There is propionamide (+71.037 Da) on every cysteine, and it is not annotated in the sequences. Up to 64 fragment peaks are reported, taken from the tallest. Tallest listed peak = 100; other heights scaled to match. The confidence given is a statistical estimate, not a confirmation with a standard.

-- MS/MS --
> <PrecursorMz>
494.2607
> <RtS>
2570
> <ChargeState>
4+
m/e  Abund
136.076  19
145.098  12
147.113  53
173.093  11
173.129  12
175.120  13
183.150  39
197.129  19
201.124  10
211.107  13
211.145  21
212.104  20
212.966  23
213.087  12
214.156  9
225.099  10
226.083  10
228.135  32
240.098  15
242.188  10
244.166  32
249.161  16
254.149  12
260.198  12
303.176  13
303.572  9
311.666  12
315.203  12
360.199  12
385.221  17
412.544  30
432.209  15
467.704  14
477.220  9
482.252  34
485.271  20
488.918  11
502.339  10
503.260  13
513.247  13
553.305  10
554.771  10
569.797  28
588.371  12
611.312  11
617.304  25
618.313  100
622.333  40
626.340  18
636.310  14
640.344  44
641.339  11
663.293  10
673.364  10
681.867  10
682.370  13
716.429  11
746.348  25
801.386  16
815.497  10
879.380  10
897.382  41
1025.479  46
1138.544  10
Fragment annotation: 147.113 -> y1 +K | 897.382 -> y7 | 1025.479 -> y8 +K | 513.247 -> y8(2+) | 1138.544 -> y9 +L | 618.313 -> y10(2+) +P | 412.544 -> y10(3+) | 385.221 -> b4 | 553.305 -> b6 +PA | 640.344 -> b7 +S | 663.293 -> y5-18 | 879.380 -> y7-18 | 622.333 -> b7-18 | 311.666 -> b7-18(2+)
Assignment: KQAGPASVPLKSEEEFEK
P(correct): 90%
Alternative assignments: none found
Modifications: none
Formula: C87H140N22O30
Matched intensity: 36%
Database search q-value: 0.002
Protein match: Protein disulfide-isomerase A3 (PDIA3, P38657)
Location: 130-147
Taxon: Bos taurus
Precursor neutral mass: 1973.014 Da

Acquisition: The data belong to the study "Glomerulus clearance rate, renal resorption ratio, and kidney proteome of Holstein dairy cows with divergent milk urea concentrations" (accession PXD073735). Sample origin: Bos taurus. Sample details: strain: German Holstein; material: kidney cortex and medulla; medium: total mixed ration, 15% crude protein. Digestion of the proteins employed trypsin. The data come from Q Exactive HF.